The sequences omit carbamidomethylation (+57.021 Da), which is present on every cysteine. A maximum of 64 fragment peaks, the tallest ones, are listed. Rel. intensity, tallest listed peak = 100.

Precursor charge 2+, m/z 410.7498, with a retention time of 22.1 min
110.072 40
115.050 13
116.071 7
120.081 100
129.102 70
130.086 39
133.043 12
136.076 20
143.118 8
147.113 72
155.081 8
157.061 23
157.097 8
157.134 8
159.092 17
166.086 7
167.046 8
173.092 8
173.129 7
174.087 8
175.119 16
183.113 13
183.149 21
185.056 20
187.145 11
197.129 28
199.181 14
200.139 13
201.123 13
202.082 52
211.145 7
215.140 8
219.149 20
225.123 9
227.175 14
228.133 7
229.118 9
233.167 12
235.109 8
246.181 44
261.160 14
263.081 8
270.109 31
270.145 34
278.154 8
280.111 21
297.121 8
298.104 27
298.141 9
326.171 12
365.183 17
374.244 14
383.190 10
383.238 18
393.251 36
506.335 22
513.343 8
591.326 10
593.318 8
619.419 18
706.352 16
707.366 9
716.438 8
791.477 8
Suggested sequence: SNLLFVK (very strong, 99%)
Formula: C39H65N9O10 | Precursor error: -0.5 ppm | Matched intensity: 43% | Backbone bonds with an ion: 5 of 6 | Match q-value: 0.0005 | Protein: Ubiquitin carboxyl-terminal hydrolase 15 (UBP15, P50101) | Protein positions: 772-778 | Species: Saccharomyces cerevisiae | Order not fixed by the main ion series: S1-N2
Peak labels:
120.081 imm. F
129.102 y1-H2O+
130.086 y1-NH3+
147.113 y1+
174.087 a2+
185.056 b2-NH3+
202.082 b2+
246.181 y2+
298.141 b3-NH3+
374.244 internal-LLF
393.251 y3+
506.335 y4+
619.419 y5+
716.438 y6-NH3+

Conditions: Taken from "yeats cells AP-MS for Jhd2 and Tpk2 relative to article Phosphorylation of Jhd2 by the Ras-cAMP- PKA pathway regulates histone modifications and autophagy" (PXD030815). The sample material stems from Saccharomyces cerevisiae. Experimental condition: material: affinity-purified protein complexes from cell lysate; medium: YPD rich medium; time: grown to OD600 1.0; extract: anti-FLAG or IgG bead affinity purification, on-bead trypsin digest. Proteolysis was carried out with trypsin. Fragmentation: HCD; instrument: Q Exactive HF.